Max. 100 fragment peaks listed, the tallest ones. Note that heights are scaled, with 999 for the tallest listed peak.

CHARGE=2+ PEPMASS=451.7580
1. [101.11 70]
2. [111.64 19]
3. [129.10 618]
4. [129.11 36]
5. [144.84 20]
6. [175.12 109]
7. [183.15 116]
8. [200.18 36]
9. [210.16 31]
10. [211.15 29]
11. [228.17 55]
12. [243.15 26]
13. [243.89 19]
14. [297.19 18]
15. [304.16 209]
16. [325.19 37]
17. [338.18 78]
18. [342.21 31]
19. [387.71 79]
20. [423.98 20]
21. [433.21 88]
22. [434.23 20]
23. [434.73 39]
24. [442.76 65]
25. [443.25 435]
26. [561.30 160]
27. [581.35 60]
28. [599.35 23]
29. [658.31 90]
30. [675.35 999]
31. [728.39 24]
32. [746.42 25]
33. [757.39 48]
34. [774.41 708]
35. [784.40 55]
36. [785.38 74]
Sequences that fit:
  KVNKEER	very high, 99%
Mods: none
Molecular formula: C37H67N13O13
Theoretical neutral mass: 901.4981 Da
Mass error: +3.7 ppm
Precursor neutral mass: 901.501 Da
Peak labels: 675.35 (y5+), 774.41 (y6+), 443.25 (precursor-NH3++), 304.16 (y2+), 561.30 (y4+), 175.12 (y1+), 433.21 (y3+), 387.71 (y6++), 338.18 (y5++), 101.11 (a1+), 442.76 (precursor-H2O++), 228.17 (b2+), 757.39 (y6-NH3+), 325.19 (b3-NH3+), 129.11 (imm(R)), 200.18 (a2+), 210.16 (b2-H2O+), 342.21 (b3+), 211.15 (b2-NH3+), 243.15 (int. NK), 728.39 (b6+), 599.35 (b5+)

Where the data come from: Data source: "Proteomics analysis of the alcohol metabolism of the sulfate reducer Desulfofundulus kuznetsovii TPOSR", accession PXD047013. Sampled organism(s): Desulfofundulus sp. TPOSR. Experimental condition: strain: TPOSR (DSM 110707); genome: GCF_011393055.1; material: cells; time: mid-exponential phase. Protease: trypsin. Recorded with HCD fragmentation (instrument: Orbitrap Exploris 480).